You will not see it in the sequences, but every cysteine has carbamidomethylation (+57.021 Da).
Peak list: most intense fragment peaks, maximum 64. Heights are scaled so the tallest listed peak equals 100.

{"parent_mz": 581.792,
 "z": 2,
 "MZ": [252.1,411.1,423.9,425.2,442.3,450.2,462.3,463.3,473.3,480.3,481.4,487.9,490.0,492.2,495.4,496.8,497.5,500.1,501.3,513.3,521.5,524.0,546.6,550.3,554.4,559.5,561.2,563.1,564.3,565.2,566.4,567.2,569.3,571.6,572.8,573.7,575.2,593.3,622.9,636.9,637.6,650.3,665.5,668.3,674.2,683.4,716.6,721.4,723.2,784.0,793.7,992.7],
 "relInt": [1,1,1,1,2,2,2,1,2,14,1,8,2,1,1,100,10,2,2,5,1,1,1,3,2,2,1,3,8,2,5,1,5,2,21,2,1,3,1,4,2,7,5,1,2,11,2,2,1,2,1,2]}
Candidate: not identified
Measured neutral mass: 1161.569 Da

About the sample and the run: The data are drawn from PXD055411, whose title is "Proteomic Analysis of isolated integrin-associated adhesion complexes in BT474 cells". The sample analysed here came from Homo sapiens. Spectrometer: LTQ FT. Fragment masses are of low resolution, good to about 0.5 m/z.